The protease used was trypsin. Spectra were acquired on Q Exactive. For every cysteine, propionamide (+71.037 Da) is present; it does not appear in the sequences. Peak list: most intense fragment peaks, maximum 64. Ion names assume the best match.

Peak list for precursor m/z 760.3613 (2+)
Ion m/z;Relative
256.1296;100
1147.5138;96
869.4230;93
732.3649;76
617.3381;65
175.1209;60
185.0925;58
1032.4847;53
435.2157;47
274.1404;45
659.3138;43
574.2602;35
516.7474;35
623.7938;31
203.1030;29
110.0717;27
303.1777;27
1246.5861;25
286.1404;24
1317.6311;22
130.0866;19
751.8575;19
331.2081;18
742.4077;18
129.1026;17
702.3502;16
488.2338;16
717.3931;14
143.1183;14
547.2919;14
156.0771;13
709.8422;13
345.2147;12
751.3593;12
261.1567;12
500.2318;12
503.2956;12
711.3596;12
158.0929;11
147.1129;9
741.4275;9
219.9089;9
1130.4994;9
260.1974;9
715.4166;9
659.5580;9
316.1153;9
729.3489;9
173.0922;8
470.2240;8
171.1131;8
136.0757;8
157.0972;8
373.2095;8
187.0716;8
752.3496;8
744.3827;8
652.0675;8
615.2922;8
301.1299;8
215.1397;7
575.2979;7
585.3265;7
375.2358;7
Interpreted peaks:
175.1209	y1
375.2358	y3
503.2956	y5
617.3381	y6
732.3649	y7
869.4230	y8
435.2157	y8²⁺
1032.4847	y9
516.7474	y9²⁺
1147.5138	y10
574.2602	y10²⁺
1246.5861	y11
623.7938	y11²⁺
1317.6311	y12
659.3138	y12²⁺
709.8422	y13²⁺
203.1030	b2
274.1404	b3
373.2095	b4
488.2338	b5
158.0929	y1-NH3
1130.4994	y10-NH3
185.0925	b2-H2O
256.1296	b3-H2O
470.2240	b5-H2O
345.2147	a4
751.3593	p-H2O²⁺
143.1183	internal AV-CO
171.1131	internal AV
173.0922	internal TA
286.1404	internal AVD
301.1299	internal YH
110.0717	Imm-H
136.0757	Imm-Y
751.8575	p-H2O²⁺ M+1
Leading candidate: TTAVDYHDNGATVR, 99%
Calculated mass: 1518.7063 Da | Mass error: +1.2 ppm | Share of listed intensity explained: 78% | Bonds covered: 11 of 13 | Precursor neutral mass: 1518.708 Da | Order not fixed by the main ion series: G10-A11, T12-V13